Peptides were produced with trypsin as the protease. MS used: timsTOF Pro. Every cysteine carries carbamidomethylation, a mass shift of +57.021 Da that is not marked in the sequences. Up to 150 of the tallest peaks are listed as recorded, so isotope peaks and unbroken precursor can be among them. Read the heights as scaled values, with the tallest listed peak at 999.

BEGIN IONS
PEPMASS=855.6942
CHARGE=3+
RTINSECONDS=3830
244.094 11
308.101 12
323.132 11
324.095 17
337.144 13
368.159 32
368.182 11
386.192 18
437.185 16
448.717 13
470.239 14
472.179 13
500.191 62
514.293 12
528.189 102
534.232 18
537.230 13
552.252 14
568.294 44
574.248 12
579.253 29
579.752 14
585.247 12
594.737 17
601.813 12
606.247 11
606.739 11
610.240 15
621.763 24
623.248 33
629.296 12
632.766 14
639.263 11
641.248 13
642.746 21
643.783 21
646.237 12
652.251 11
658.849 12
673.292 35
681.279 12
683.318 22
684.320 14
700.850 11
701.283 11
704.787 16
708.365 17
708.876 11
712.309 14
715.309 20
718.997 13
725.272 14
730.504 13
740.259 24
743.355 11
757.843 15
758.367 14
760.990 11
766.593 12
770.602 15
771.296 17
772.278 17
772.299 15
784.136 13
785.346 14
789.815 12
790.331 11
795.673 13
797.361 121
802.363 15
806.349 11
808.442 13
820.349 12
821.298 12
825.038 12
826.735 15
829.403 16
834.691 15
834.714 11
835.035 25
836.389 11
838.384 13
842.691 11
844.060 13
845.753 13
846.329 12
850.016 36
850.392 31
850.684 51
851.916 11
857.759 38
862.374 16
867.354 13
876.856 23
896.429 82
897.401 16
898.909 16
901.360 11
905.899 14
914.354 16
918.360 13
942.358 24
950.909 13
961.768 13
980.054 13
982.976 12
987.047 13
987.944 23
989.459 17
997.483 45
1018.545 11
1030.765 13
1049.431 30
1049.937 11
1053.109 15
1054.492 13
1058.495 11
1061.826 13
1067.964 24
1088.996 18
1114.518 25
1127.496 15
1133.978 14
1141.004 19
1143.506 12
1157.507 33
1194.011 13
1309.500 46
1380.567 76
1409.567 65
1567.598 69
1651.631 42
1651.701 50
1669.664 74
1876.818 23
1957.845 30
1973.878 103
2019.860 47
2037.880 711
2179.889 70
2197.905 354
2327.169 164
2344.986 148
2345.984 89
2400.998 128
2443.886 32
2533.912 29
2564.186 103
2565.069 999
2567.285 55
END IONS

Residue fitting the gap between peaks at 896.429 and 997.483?
Peak-to-peak difference 101.054; matches threonine (T), residue mass 101.048.

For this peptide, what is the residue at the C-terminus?
Arginine, symbol R.

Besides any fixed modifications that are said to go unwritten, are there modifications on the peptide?
Yes, specifically oxidation on M6.

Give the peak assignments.
b3+: 368.159
y7++: 448.717
b4+: 528.189
y4+: 568.294
y9++: 579.253
y9++ isotope: 579.752
y5+: 683.318
y5+ isotope: 684.320
b12++: 704.787
y12++: 757.843
b6+: 772.278
y6+: 797.361
precursor-NH3+++: 850.016
y7+: 896.429
y15++: 897.401
b8+: 914.354
y8+: 997.483
y9+: 1157.507
b11+: 1309.500
b14-H2O+: 1651.631
y13+: 1651.701
b14+: 1669.664
y17-CH4SO+: 1973.878
y17-H2O+: 2019.860
y17+: 2037.880
y18-H2O+: 2179.889
y18+: 2197.905
y19+: 2344.986
y19+ isotope: 2345.984
precursor+: 2565.069

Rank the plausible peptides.
YGFCPM(+15.99)AAHEEVCTVNDVMYR [0.99]